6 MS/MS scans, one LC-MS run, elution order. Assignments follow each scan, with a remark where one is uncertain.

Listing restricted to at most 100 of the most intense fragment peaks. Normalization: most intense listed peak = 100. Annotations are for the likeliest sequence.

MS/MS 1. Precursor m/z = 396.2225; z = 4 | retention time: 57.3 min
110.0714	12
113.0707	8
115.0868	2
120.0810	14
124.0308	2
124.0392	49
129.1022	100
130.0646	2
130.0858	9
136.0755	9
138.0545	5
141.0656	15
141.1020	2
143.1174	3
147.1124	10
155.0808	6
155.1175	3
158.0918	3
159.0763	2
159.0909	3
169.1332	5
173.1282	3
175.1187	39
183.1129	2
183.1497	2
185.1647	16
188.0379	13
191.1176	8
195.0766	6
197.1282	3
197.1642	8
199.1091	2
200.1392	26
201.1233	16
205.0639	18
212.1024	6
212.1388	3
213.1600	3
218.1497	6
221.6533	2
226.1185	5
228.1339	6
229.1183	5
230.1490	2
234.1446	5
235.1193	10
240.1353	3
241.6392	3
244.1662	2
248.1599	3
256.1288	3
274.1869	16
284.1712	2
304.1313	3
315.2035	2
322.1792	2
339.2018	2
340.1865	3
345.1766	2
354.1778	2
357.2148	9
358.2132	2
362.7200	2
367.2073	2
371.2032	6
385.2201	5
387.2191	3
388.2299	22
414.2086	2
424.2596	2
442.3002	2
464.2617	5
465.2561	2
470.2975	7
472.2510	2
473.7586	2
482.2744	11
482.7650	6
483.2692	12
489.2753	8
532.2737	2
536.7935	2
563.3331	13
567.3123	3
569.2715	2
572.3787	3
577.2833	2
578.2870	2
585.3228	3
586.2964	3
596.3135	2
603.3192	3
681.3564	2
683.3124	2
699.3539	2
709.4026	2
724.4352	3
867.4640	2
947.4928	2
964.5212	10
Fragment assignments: 147.11 is y_1+, 248.16 is y_2+, 385.22 is y_3+, 482.27 is y_4+, 241.64 is y_4++, 596.31 is y_5+, 709.40 is y_6+, 867.46 is y_8+, 964.52 is y_9+, 482.77 is y_9++, 322.18 is y_9+++, 205.06 is b_2+, 304.13 is b_3+, 129.10 is y_1-H2O+, 130.09 is y_1-NH3+, 230.15 is y_2-H2O+, 367.21 is y_3-H2O+, 464.26 is y_4-H2O+, 947.49 is y_9-NH3+, 473.76 is y_9-H2O++, 141.07 is b_2-CH4SO+, 240.14 is b_3-CH4SO+, 110.07 is imm H, 483.27 is y_9++ isotope
Peptide call: GM[Oxidation]VLAKPGTINPHTK with an M+2 precursor, 99%
Explained intensity: 34%

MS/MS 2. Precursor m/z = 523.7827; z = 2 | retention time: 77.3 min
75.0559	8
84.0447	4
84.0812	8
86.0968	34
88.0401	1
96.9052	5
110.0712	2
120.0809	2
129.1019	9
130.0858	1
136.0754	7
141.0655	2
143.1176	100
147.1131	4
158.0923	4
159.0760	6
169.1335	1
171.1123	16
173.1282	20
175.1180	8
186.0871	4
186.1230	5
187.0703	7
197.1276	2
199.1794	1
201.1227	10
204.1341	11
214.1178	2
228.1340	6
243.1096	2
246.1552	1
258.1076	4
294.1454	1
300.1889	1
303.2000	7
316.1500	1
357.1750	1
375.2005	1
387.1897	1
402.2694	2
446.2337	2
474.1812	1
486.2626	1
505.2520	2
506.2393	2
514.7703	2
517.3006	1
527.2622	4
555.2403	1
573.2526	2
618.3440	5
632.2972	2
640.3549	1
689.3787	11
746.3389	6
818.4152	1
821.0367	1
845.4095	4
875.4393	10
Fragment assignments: 147.11 is y_1+, 204.13 is y_2+, 303.20 is y_3+, 402.27 is y_4+, 517.30 is y_5+, 618.34 is y_6+, 689.38 is y_7+, 818.42 is y_8+, 875.44 is y_9+, 171.11 is b_2+, 228.13 is b_3+, 357.18 is b_4+, 129.10 is y_1-H2O+, 130.09 is y_1-NH3+, 186.12 is y_2-H2O+, 486.26 is y_10-NH3++, 143.12 is a_2+, 514.77 is p-NH3++, 159.08 is GE-CO internal, 187.07 is GE internal, 258.11 is GEA internal, 316.15 is TDV internal, 84.04 is imm E-H2O, 84.08 is imm K-NH3, 86.10 is imm L/I, 88.04 is imm D
Peptide call: GIGEATDVVGK with an M+1 precursor, 99%
Explained intensity: 69%

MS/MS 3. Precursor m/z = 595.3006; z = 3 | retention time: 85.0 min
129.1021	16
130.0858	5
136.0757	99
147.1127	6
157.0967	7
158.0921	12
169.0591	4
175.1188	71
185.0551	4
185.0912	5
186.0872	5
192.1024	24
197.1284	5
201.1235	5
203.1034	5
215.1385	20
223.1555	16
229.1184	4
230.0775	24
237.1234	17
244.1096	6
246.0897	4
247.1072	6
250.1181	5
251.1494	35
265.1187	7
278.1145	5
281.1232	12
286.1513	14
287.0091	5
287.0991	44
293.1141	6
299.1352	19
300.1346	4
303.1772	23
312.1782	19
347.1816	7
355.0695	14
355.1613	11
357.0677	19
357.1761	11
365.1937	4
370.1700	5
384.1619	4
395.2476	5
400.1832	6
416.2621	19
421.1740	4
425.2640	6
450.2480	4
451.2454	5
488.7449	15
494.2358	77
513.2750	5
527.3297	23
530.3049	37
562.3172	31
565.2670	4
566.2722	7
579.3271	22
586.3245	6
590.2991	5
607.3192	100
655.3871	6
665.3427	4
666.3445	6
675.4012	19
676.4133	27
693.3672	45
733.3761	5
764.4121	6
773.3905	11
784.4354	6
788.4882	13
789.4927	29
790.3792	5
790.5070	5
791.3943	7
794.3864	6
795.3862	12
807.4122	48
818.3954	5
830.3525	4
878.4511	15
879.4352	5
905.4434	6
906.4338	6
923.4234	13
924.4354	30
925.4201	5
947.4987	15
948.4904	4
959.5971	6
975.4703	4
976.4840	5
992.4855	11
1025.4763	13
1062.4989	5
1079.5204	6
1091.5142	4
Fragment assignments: 175.12 is y_1+, 303.18 is y_2+, 416.26 is y_3+, 530.30 is y_4+, 693.37 is y_5+, 807.41 is y_6+, 878.45 is y_7+, 992.49 is y_8+, 1079.52 is y_9+, 251.15 is b_2+, 365.19 is b_3+, 494.24 is b_4+, 607.32 is b_5+, 791.39 is b_7+, 905.44 is b_8+, 976.48 is b_9+, 488.74 is b_9++, 158.09 is y_1-NH3+, 286.15 is y_2-NH3+, 513.28 is y_4-NH3+, 790.38 is y_6-NH3+, 975.47 is y_8-NH3+, 1062.50 is y_9-NH3+, 590.30 is b_5-NH3+, 773.39 is b_7-H2O+, 223.16 is a_2+, 579.33 is a_5+, 948.49 is a_9+, 157.10 is PS-CO internal, 185.09 is PS internal, 186.09 is NA internal, 250.12 is NY-CO internal, 278.11 is NY internal, 281.12 is PSN-H2O internal, 299.14 is PSN internal, 357.18 is LNE internal, 370.17 is PSNA internal, 136.08 is imm Y
Peptide call: HLNELPSNANYNIQR with an M+1 precursor, 99%
Explained intensity: 55%

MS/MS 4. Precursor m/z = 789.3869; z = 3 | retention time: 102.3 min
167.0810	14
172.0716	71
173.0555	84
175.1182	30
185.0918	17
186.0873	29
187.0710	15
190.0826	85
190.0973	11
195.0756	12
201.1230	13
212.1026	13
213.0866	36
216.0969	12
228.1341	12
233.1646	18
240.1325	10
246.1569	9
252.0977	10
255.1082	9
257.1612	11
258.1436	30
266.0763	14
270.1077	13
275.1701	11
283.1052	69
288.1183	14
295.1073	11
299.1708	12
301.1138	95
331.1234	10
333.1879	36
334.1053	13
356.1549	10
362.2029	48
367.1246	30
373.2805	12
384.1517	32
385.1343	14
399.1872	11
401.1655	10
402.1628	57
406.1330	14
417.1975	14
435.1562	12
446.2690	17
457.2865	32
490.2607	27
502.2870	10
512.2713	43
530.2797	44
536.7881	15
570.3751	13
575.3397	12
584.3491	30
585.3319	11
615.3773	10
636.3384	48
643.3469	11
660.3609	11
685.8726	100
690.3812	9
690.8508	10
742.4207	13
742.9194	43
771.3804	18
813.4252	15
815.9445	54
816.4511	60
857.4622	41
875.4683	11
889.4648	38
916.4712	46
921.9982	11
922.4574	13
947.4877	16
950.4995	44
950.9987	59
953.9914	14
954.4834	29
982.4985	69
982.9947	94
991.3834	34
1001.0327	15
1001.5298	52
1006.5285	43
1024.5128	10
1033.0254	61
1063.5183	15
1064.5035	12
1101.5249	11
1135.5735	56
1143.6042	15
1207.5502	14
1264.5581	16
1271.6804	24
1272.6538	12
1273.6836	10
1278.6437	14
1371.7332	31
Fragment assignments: 275.17 is y_2+, 362.20 is y_3+, 490.26 is y_4+, 690.38 is y_6+, 916.47 is y_8+, 536.79 is y_9++, 1143.60 is y_10+, 1271.68 is y_11+, 636.34 is y_11++, 685.87 is y_12++, 742.42 is y_13++, 815.94 is y_14++, 889.46 is y_15++, 953.99 is y_16++, 982.50 is y_17++, 1033.03 is y_18++, 173.06 is b_2+, 301.11 is b_3+, 402.16 is b_4+, 257.16 is y_2-H2O+, 258.14 is y_2-NH3+, 857.46 is y_15-CH4SO++, 950.50 is y_17-CH4SO++, 1024.51 is y_18-NH3++, 283.11 is b_3-H2O+, 384.15 is b_4-H2O+, 385.13 is b_4-NH3+, 1101.52 is b_20-NH3++, 270.11 is TGE-H2O internal, 288.12 is TGE internal, 299.17 is VQA internal, 334.11 is GEM[Oxidation] internal, 435.16 is TGEM[Oxidation] internal, 742.92 is y_13++ isotope, 816.45 is y_14++ isotope, 951.00 is y_17-CH4SO++ isotope, 982.99 is y_17++ isotope
Peptide call: DGQTGEM[Oxidation]FIVQARPETVQSQK with an M+1 precursor, 99%
Explained intensity: 52%

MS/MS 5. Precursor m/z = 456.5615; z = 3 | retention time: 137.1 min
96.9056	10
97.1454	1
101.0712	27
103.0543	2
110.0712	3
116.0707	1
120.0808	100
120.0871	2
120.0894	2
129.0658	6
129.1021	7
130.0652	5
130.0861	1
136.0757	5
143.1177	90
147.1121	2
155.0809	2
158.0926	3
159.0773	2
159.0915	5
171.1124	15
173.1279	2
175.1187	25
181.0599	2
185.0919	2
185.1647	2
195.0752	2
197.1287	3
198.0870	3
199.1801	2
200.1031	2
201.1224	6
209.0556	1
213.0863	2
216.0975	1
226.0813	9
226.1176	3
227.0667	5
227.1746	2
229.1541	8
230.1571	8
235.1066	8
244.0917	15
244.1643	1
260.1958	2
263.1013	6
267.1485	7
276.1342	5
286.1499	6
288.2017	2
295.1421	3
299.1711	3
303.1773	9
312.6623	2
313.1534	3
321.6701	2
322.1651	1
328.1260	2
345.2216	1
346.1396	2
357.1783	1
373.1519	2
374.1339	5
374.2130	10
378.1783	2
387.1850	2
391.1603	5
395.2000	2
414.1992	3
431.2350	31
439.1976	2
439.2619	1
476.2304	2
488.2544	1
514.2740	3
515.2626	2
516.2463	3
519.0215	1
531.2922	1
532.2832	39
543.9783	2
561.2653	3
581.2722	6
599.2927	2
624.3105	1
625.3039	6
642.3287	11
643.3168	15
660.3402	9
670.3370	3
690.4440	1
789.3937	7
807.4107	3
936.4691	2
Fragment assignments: 175.12 is y_1+, 303.18 is y_2+, 374.21 is y_3+, 431.24 is y_4+, 532.28 is y_5+, 660.34 is y_6+, 807.41 is y_7+, 171.11 is b_2+, 299.17 is b_3+, 414.20 is b_4+, 561.27 is b_5+, 158.09 is y_1-NH3+, 286.15 is y_2-NH3+, 514.27 is y_5-H2O+, 642.33 is y_6-H2O+, 643.32 is y_6-NH3+, 321.67 is y_6-H2O++, 322.17 is y_6-NH3++, 789.39 is y_7-H2O+, 395.20 is y_7-H2O++, 936.47 is y_8-H2O+, 143.12 is a_2+, 129.07 is GA internal, 159.08 is TG internal, 200.10 is AQ internal, 216.10 is QD-CO internal, 235.11 is DF-CO internal, 244.09 is QD internal, 263.10 is DF internal, 267.15 is FF-CO internal, 276.13 is FQ internal, 295.14 is FF internal, 357.18 is IQD internal, 391.16 is QDF internal, 101.07 is imm Q, 120.08 is imm F
Peptide call: GIQDFFQTGAQR, 75%

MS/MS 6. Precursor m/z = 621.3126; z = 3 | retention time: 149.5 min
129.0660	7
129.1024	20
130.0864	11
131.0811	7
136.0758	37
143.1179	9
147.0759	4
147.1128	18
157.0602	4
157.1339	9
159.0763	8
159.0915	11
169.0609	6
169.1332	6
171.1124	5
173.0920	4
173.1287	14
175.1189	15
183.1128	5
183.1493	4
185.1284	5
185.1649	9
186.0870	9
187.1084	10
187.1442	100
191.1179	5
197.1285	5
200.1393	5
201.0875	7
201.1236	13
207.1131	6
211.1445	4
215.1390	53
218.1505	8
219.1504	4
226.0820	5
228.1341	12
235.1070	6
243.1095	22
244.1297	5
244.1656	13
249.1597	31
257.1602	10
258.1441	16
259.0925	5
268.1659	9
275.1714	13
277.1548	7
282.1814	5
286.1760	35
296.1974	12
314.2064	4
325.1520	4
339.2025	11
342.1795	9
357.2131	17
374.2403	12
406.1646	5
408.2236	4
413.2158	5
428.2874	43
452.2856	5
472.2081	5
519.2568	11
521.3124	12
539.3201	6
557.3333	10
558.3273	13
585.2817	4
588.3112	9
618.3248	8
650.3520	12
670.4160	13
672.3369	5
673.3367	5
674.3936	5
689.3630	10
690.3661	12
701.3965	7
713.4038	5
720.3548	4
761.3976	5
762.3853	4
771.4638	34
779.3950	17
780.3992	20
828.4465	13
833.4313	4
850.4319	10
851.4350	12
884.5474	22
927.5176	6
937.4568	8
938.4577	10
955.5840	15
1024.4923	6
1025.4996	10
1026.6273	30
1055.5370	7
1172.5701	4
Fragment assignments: 147.11 is y_1+, 275.17 is y_2+, 374.24 is y_3+, 521.31 is y_4+, 650.35 is y_5+, 779.40 is y_6+, 850.43 is y_7+, 937.46 is y_8+, 1024.49 is y_9+, 277.15 is b_2+, 519.26 is b_4+, 618.32 is b_5+, 689.36 is b_6+, 129.10 is y_1-H2O+, 130.09 is y_1-NH3+, 257.16 is y_2-H2O+, 258.14 is y_2-NH3+, 357.21 is y_3-NH3+, 672.34 is b_6-NH3+, 249.16 is a_2+, 342.18 is NQV internal, 406.16 is EEF internal, 413.22 is NQVA internal, 136.08 is imm Y, 673.34 is b_6-NH3+ isotope, 690.37 is b_6+ isotope, 780.40 is y_6+ isotope, 851.44 is y_7+ isotope, 938.46 is y_8+ isotope, 1025.50 is y_9+ isotope
Peptide call: YINQVAFSSAEEFVQK with an M+2 precursor, 99%
Explained intensity: 33%

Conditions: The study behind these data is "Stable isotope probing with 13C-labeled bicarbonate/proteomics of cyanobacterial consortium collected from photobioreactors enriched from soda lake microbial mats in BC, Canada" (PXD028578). Stable isotope probing with 13C-bicarbonate combined with metaproteomics was used to follow carbon transfer from the cyanobacterium Candidatus Phormidium alkaliphilum to heterotrophic members of an alkaliphilic soda-lake consortium. Cultures from a stirred photobioreactor received 2% 13C bicarbonate under a 16:8 h light:dark cycle. Samples were taken initially and at the end of each day and night over two days. Sample conditions: organism: cyanobacterial consortium (Candidatus Phormidium alkaliphilum with heterotrophic bacteria); material: cell pellet; treatment: 13C-bicarbonate (2% 13C); setting: stirred photobioreactor, 16:8 h light:dark. Proteins were subjected to digestion with trypsin. Instrument used: Q Exactive. Fragmentation used: HCD.